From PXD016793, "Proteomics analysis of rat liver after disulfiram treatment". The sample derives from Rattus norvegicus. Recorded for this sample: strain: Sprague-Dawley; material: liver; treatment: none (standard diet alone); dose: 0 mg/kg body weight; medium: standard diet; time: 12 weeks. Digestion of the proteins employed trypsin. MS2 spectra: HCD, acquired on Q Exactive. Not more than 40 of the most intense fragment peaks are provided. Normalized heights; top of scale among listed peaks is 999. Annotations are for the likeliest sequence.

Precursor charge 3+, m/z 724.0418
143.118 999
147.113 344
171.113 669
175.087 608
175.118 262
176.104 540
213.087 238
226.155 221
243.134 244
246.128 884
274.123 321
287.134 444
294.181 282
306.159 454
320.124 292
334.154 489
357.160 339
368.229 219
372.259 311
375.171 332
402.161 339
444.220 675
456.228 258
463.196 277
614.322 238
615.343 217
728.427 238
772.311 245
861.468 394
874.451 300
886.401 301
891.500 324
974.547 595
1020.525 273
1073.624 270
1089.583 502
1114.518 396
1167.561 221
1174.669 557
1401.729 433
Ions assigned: 147.113 [y1], 287.134 [b2], 294.181 [y2], 402.161 [b3], 874.451 [b16++], 1089.583 [y9], 1401.729 [y12]
Proposed peptide: [Carbamidomethyl]-TQDPAKAPNTPDVLEIEFK [40%]
Measured neutral mass: 2169.104 Da